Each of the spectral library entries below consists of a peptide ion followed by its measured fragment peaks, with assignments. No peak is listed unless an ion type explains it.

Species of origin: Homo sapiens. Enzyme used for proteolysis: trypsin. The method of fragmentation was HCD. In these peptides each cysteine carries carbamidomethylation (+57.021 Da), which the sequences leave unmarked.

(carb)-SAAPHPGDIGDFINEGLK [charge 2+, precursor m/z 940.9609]
120.081	11	immonium F
129.102	20	y1-H2O
130.086	14	y1-NH3
147.113	22	y1
184.072	40	b2-H2O
202.082	19	b2
207.124	72	int PH-CO
226.082	5	int NE-H2O
228.134	4	int IN
235.119	81	int PH
240.134	4	int AAP
244.093	12	int NE
260.197	11	y2
270.109	7	int PGD
273.119	42	b3
283.102	5	int NEG-H2O
301.114	15	int NEG
306.156	6	int APH
317.218	34	y3
370.172	16	b4
377.195	4	int AAPH
383.192	4	int PGDI
428.250	7	y4-H2O
433.207	5	int IGDF
446.260	20	y4
479.237	12	a5
504.218	7	int PHPGD
507.231	29	b5
542.294	4	y5-H2O
543.277	5	y5-NH3
555.242	10	int PGDIGD
560.303	40	y5
673.387	12	y6
687.848	14	y13++
747.374	6	y14-H2O++
747.874	6	y14-H2O++ iso1
776.335	10	b8
804.904	11	y15++
820.458	26	y7
889.423	5	b9
932.450	11	prec-NH3++
935.488	4	y8
992.503	18	y9
1061.464	20	b11
1105.585	17	y10
1208.530	18	b12
1220.617	4	y11
1277.640	16	y12
1321.610	10	b13
1356.688	7	y13-H2O
1357.668	13	y13-NH3
1374.690	100	y13
1435.673	6	b14
1511.761	5	y14
1608.808	6	y15
1609.806	9	y15 iso1
How sure: near certain

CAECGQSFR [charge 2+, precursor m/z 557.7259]
102.056	4	immonium E
120.081	3	immonium F
133.043	31	a1
175.119	18	y1
204.081	75	a2
232.075	45	b2
322.187	9	y2
343.108	2	b3-H2O
361.118	32	b3
377.669	3	y6++
409.219	14	y3
521.149	4	b4
537.279	4	y4
548.719	17	prec-H2O++
577.273	3	y5-NH3
594.301	53	y5
754.331	74	y6
865.363	13	y7-H2O
883.374	100	y7
954.411	23	y8
How sure: near certain

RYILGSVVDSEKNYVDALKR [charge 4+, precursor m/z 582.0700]
136.076	29	immonium Y
159.077	15	int DA-CO
159.113	10	int SV-CO
175.119	45	y1
185.055	5	int DS-H2O
187.071	15	int DA
187.108	10	int SV
203.067	6	int DS
215.103	5	int VD
217.134	16	b3++
244.169	29	y4++
286.140	22	int VDA
303.214	15	y2
405.260	13	a3
416.297	17	y3
433.255	44	b3
487.336	72	y4
528.325	68	b4-H2O
546.343	31	b4
553.820	13	y9++
585.347	5	b5-H2O
602.362	100	y5
661.857	34	y11++
672.381	60	b6-H2O
690.393	86	b6
701.431	29	y6
710.854	11	y12-NH3++
711.352	14	y12-NH3++ iso1
719.375	35	y12++
722.375	12	b13-H2O++
731.387	14	b13++
731.888	14	b13++ iso1
760.389	11	y13-NH3++
761.472	40	a7
768.906	31	y13++
772.433	23	b7-NH3
789.460	75	b7
864.493	38	y7
888.532	6	b8
961.517	5	y8-NH3
978.534	47	y8
1003.555	12	b9
1106.632	12	y9
1219.619	5	b11
How sure: near certain

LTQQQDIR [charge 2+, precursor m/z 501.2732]
101.072	39	immonium Q
175.119	28	y1
187.145	41	a2
197.129	8	b2-H2O
212.103	7	int TQ-H2O
215.139	21	b2
230.114	9	int TQ
257.125	5	int QQ
288.203	100	y2
325.187	8	b3-H2O
358.172	6	int TQQ
385.202	25	y6-H2O++
394.206	9	y6++
403.230	18	y3
436.217	8	y7-NH3++
444.730	6	y7++
492.270	4	prec-H2O++
514.266	4	y4-NH3
531.289	34	y4
642.321	6	y5-NH3
659.348	79	y5
714.340	4	b6
770.380	27	y6-NH3
787.407	70	y6
888.454	37	y7
How sure: near certain